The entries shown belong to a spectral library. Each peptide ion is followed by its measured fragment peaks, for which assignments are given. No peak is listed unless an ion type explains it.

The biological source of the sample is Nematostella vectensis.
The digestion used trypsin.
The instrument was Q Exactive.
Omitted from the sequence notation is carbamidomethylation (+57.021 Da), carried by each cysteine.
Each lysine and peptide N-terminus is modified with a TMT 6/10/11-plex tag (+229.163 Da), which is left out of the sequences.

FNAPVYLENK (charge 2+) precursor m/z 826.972
#1 pk 1277.671 41 (b9)
#2 pk 1276.704 113 (y9)
#3 pk 1163.626 86 (b8)
#4 pk 1162.662 85 (y8)
#5 pk 1135.629 12 (a8)
#6 pk 1091.625 400 (y7)
#7 pk 1073.613 13 (y7-18)
#8 pk 1034.584 77 (b7)
#9 pk 1006.585 12 (a7)
#10 pk 994.573 44 (y6)
#11 pk 921.499 134 (b6)
#12 pk 904.474 14 (b6-17)
#13 pk 895.505 190 (y5)
#14 pk 893.505 47 (a6)
#15 pk 817.971 31 (precursor-18^2)
#16 pk 758.436 150 (b5)
#17 pk 741.409 12 (b5-17)
#18 pk 732.443 131 (y4)
#19 pk 730.443 65 (a5)
#20 pk 659.368 56 (b4)
#21 pk 619.359 187 (y3)
#22 pk 602.320 15 (internal PVYLE)
#23 pk 601.347 22 (y3-18)
#24 pk 562.317 345 (b3)
#25 pk 546.316 10 (y7^2)
#26 pk 534.321 269 (a3)
#27 pk 491.280 422 (b2)
#28 pk 490.317 245 (y2)
#29 pk 473.290 16 (y2-17)
#30 pk 463.284 47 (a2)
#31 pk 382.206 11 (internal NAPV)
#32 pk 377.237 199 (b1)
#33 pk 376.274 186 (y1)
#34 pk 360.190 53 (internal PVY)
#35 pk 349.242 128 (a1)
#36 pk 283.139 14 (internal NAP)
#37 pk 230.169 999 (intact tag)
#38 pk 197.128 40 (internal PV)
#39 pk 169.133 29 (internal PV-28)
#40 pk 169.097 15 (internal AP)
#41 pk 136.075 45 (immonium Y)
#42 pk 120.081 26 (immonium F)
Assignment confidence: 99%

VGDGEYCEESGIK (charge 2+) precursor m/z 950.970
#1 pk 1572.688 50 (y12)
#2 pk 1525.648 25 (b12)
#3 pk 1412.574 41 (b11)
#4 pk 1400.653 75 (y10)
#5 pk 1268.524 40 (b9)
#6 pk 1214.586 30 (y8)
#7 pk 1139.486 49 (b8)
#8 pk 1051.523 37 (y7)
#9 pk 891.490 28 (y6)
#10 pk 850.411 35 (b6)
#11 pk 822.413 27 (a6)
#12 pk 762.452 57 (y5)
#13 pk 687.347 93 (b5)
#14 pk 659.357 39 (a5)
#15 pk 633.410 139 (y4)
#16 pk 558.306 23 (b4)
#17 pk 546.379 98 (y3)
#18 pk 501.284 454 (b3)
#19 pk 489.358 49 (y2)
#20 pk 386.258 53 (b2)
#21 pk 376.274 411 (y1)
#22 pk 329.237 168 (b1)
#23 pk 301.242 163 (a1)
#24 pk 230.169 999 (intact tag)
#25 pk 136.075 30 (immonium Y)
Assignment confidence: 99%